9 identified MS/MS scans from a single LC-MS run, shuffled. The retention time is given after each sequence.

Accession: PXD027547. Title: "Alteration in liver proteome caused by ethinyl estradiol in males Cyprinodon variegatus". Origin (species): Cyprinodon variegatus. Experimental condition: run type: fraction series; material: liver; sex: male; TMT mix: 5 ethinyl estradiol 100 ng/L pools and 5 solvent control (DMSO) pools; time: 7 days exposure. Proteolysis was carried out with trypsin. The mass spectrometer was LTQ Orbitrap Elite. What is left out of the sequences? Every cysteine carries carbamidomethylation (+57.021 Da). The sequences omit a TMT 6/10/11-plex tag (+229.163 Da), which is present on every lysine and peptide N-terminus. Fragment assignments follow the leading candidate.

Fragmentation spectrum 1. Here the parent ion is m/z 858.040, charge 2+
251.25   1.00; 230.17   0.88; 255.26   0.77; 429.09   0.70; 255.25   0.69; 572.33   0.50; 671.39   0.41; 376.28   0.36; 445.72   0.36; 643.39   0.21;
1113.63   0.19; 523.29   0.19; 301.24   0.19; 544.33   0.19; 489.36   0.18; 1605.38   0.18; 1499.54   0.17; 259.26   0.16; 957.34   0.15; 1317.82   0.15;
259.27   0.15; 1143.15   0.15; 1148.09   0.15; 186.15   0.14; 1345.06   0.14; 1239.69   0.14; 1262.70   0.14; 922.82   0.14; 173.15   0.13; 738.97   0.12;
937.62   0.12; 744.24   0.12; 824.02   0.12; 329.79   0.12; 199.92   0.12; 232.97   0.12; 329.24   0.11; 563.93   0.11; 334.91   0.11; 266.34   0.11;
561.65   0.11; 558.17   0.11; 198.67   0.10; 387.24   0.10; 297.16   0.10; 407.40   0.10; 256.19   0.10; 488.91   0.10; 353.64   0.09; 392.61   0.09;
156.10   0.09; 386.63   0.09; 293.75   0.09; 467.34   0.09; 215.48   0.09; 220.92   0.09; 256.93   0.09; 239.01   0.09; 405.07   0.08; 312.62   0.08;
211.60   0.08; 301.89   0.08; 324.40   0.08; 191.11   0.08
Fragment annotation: 230.17: tag ion; 301.24: a1; 329.24: b1; 376.28: y1; 489.36: y2; 544.33: a3; 572.33: b3; 643.39: a4; 671.39: b4; 1113.63: b8
Assignment: VNEVVTELIIK (98%)
Elution time: 159.5 minutes

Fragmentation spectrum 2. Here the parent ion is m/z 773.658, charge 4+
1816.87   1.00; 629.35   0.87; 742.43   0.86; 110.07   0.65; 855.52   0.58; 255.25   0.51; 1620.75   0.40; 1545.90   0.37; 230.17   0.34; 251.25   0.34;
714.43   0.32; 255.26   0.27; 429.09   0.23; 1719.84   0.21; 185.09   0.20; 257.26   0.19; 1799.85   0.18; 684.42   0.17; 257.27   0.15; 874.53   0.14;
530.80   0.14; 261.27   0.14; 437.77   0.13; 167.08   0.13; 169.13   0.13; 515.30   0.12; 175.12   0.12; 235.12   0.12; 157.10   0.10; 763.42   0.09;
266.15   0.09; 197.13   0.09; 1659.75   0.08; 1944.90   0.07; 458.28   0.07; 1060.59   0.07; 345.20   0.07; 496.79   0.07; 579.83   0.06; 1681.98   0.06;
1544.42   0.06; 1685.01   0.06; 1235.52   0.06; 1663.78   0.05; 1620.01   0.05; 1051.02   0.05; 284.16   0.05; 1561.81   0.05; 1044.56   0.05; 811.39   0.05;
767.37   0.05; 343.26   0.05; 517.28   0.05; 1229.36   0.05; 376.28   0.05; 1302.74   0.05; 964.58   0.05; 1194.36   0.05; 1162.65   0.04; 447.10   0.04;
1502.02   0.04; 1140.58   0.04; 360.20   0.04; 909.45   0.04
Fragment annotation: 110.07: immonium H; 157.10: PS-CO internal; 167.08: PS-H2O internal; 169.13: VP-CO internal; 175.12: y1; 185.09: PS internal; 197.13: VP internal; 230.17: tag ion; 235.12: HP internal; 266.15: PSV-H2O internal; 284.16: PSV internal; 345.20: b1; 437.77: y5++; 458.28: b2; 496.79: b7++; 515.30: b3; 530.80: y7++; 579.83: b9-H2O++; 629.35: b4; 714.43: a5; 742.43: b5; 767.37: y11++; 855.52: b6; 874.53: y5; 1060.59: y7; 1719.84: y13; 1799.85: y14-NH3
Assignment: DIGNLLHPSVPVSNDEDADNKVER (99%)
Elution time: 111.7 minutes

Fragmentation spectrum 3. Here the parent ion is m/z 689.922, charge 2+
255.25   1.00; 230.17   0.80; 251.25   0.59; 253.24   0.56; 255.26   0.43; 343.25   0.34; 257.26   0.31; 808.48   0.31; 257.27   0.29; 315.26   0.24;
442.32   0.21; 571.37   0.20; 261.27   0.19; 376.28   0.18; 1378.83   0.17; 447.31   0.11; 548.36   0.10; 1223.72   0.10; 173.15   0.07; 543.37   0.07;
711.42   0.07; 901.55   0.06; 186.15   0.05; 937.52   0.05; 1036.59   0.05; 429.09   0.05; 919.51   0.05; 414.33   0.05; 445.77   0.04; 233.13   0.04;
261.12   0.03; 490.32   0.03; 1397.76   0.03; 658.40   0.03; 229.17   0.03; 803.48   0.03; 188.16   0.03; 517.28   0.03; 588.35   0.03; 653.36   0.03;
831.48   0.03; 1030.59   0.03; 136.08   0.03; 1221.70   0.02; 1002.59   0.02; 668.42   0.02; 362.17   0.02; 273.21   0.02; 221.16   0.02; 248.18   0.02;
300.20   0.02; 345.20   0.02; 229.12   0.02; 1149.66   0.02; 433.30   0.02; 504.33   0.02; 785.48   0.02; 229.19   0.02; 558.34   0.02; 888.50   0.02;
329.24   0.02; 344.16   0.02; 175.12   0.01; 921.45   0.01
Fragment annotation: 136.08: immonium Y; 230.17: tag ion; 315.26: a1; 343.25: b1; 344.16: PYT-H2O internal; 362.17: PYT internal; 376.28: y1; 414.33: a2; 442.32: b2; 447.31: y2; 543.37: a3; 548.36: y3; 571.37: b3; 668.42: b4; 711.42: y4; 803.48: a5; 808.48: y5; 831.48: b5; 919.51: y6-H2O; 937.52: y6; 1036.59: y7; 1378.83: precursor
Assignment: IVEPYTAK (99%)
Elution time: 94.2 minutes

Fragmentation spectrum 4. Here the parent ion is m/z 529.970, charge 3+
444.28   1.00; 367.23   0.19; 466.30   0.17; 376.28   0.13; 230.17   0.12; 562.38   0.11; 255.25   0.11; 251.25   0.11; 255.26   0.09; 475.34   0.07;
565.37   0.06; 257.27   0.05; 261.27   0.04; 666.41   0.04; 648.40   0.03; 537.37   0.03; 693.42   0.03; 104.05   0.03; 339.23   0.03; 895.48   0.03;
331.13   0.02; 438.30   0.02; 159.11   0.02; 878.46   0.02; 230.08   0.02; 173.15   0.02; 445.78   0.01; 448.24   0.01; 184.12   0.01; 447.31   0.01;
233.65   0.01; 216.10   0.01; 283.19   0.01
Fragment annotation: 104.05: immonium M; 184.12: b1++; 230.17: tag ion; 233.65: b2++; 283.19: b3++; 331.13: TND internal; 339.23: a1; 367.23: b1; 376.28: y1; 438.30: a2; 448.24: b6++; 466.30: b2; 475.34: y2; 537.37: a3; 562.38: y3; 565.37: b3; 648.40: b4-H2O; 666.41: b4; 693.42: y4; 878.46: b6-NH3; 895.48: b6
Assignment: HVVTNDMSVK (99%)
Elution time: 66.0 minutes

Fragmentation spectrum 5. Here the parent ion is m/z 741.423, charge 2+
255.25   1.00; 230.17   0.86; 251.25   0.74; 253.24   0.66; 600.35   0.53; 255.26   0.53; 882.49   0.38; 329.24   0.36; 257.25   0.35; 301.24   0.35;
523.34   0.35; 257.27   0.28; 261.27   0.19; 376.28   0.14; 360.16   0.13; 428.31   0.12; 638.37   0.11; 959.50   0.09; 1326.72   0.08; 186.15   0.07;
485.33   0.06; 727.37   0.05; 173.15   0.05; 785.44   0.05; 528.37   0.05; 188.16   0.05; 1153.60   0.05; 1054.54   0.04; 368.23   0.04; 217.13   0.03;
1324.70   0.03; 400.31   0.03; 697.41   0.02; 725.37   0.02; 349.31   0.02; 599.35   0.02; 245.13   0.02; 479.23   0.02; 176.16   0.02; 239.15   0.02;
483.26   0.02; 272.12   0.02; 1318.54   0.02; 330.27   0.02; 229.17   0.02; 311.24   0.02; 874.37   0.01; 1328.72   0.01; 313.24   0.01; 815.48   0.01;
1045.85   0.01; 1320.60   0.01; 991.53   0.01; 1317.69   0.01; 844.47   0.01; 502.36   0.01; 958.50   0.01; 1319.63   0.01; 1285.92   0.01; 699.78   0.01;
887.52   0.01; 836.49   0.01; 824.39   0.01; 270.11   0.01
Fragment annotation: 230.17: tag ion; 270.11: GDP internal; 272.12: VGD internal; 301.24: a1; 329.24: b1; 360.16: DPF internal; 376.28: y1; 400.31: a2; 428.31: b2; 485.33: b3; 523.34: y2; 600.35: b4; 638.37: y3; 697.41: b5; 785.44: y4; 844.47: b6; 882.49: y5; 959.50: b7; 1054.54: y7; 1153.60: y8
Assignment: VVGDPFDFK (99%)
Elution time: 142.5 minutes

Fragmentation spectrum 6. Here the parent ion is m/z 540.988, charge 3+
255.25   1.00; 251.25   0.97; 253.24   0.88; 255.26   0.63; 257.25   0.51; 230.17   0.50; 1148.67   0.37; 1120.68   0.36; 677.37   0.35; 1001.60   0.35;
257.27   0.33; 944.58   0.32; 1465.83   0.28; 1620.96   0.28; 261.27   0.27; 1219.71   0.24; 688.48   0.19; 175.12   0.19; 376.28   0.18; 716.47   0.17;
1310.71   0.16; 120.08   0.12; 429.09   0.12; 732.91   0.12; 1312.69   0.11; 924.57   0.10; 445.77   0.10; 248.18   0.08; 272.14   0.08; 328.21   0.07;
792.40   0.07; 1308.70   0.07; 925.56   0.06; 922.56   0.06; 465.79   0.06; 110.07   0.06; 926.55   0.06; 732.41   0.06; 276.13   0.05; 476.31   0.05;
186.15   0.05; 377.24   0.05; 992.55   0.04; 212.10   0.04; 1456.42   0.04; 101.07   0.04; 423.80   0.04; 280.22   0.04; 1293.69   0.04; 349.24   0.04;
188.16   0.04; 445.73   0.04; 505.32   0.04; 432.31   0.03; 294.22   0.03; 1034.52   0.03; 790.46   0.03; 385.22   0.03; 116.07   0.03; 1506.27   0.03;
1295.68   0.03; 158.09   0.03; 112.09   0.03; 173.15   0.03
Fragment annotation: 112.09: immonium R-NH3; 120.08: immonium F; 158.09: y1-NH3; 175.12: y1; 230.17: tag ion; 272.14: y2-NH3; 276.13: GFA internal; 294.22: b1++; 385.22: y3-NH3; 677.37: y6; 688.48: a2; 716.47: b2; 792.40: y7; 944.58: b4; 1001.60: b5; 1034.52: y9; 1120.68: a6; 1148.67: b6; 1219.71: b7
Assignment: KEIDGFALNR (99%)
Elution time: 94.6 minutes

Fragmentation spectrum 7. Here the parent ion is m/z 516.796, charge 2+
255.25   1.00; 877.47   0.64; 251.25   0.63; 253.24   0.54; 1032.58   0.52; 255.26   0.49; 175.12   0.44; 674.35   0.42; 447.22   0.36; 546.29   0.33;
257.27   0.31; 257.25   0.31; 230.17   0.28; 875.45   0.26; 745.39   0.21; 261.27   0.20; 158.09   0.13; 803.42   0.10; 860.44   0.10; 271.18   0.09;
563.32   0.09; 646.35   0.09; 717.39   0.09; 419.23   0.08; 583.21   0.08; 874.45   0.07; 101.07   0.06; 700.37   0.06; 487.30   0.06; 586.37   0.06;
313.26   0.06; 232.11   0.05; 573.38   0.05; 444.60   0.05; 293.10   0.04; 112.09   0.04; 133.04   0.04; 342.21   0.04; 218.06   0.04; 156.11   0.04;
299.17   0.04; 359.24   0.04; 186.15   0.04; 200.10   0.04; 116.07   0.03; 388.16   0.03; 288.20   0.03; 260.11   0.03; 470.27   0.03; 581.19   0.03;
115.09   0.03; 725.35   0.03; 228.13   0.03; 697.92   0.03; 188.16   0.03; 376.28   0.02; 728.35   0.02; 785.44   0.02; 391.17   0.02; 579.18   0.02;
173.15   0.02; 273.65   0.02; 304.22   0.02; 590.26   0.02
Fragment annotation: 101.07: immonium Q; 112.09: immonium R-NH3; 133.04: immonium C(cam); 158.09: y1-NH3; 175.12: y1; 230.17: tag ion; 271.18: y2-NH3; 288.20: y2; 299.17: VQA internal; 342.21: y3-NH3; 359.24: y3; 388.16: CVQ internal; 419.23: a2; 447.22: b2; 470.27: y4-NH3; 487.30: y4; 546.29: b3; 586.37: y5; 646.35: a4; 674.35: b4; 717.39: a5; 728.35: b5-NH3; 745.39: b5; 1032.58: precursor
Assignment: GCVQALR (98%)
Elution time: 54.7 minutes

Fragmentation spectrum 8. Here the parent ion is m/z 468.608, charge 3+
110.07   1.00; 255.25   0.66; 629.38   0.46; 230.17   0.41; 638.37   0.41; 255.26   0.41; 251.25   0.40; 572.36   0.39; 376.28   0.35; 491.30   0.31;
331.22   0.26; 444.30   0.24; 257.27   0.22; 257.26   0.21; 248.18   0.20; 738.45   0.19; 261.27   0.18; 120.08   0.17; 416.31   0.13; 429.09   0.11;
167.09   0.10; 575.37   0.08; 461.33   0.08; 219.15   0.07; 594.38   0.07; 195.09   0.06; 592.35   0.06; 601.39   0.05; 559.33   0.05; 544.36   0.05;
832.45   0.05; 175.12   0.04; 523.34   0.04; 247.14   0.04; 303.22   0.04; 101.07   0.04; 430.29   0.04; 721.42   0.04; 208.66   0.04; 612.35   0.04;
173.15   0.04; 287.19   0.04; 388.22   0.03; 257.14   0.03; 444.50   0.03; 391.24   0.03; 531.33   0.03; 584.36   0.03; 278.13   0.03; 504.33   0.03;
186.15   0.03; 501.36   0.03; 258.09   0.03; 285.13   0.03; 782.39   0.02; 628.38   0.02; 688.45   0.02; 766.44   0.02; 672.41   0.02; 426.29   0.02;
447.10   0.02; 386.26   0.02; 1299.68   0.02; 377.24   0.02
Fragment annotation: 101.07: immonium Q; 110.07: immonium H; 120.08: immonium F; 167.09: GH-CO internal; 195.09: GH internal; 230.17: tag ion; 257.14: HF-CO internal; 285.13: HF internal; 303.22: a1; 331.22: b1; 376.28: y1; 388.22: y4++; 416.31: a2; 426.29: b2-H2O; 444.30: b2; 491.30: y2; 544.36: a3; 572.36: b3; 601.39: a4; 612.35: b4-NH3; 629.38: b4; 638.37: y3; 738.45: a5; 766.44: b5; 832.45: y5
Assignment: TIQGHFDK (99%)
Elution time: 67.2 minutes

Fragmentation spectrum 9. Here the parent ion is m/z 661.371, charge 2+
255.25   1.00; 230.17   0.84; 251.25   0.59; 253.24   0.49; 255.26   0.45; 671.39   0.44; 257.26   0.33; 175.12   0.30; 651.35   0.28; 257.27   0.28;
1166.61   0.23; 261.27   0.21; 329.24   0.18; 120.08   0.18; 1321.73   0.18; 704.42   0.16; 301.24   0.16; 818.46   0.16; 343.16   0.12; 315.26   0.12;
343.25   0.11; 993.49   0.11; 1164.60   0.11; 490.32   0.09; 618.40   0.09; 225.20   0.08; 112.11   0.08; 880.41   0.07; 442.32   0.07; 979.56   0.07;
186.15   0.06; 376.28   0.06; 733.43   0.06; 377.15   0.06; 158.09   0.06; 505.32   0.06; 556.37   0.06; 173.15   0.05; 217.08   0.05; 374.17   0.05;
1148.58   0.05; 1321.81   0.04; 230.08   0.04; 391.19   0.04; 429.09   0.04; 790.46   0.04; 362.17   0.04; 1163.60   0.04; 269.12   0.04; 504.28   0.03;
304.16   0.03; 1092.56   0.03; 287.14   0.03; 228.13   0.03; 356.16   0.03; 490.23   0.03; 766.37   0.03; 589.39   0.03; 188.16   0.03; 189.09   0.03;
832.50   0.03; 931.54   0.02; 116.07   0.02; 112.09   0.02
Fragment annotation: 112.09: immonium R-NH3; 120.08: immonium F; 158.09: y1-NH3; 175.12: y1; 230.17: tag ion; 287.14: y2-NH3; 301.24: a1; 304.16: y2; 329.24: b1; 343.16: LND internal; 374.17: y3-NH3; 377.15: NDF internal; 391.19: y3; 442.32: b2; 490.23: LNDF internal; 504.28: y4; 556.37: b3; 651.35: y5; 671.39: b4; 766.37: y6; 790.46: a5; 818.46: b5; 880.41: y7; 931.54: b6; 993.49: y8; 1321.73: precursor
Assignment: VLNDFLSER (99%)
Looks chimeric with: IFVDIEK (2+, m/z 661.41): 376.28: y1; 490.32: b2; 505.32: y2; 589.39: b3; 618.40: y3; 704.42: b4; 733.43: y4; 832.50: y5; 979.56: y6
Elution time: 132.3 minutes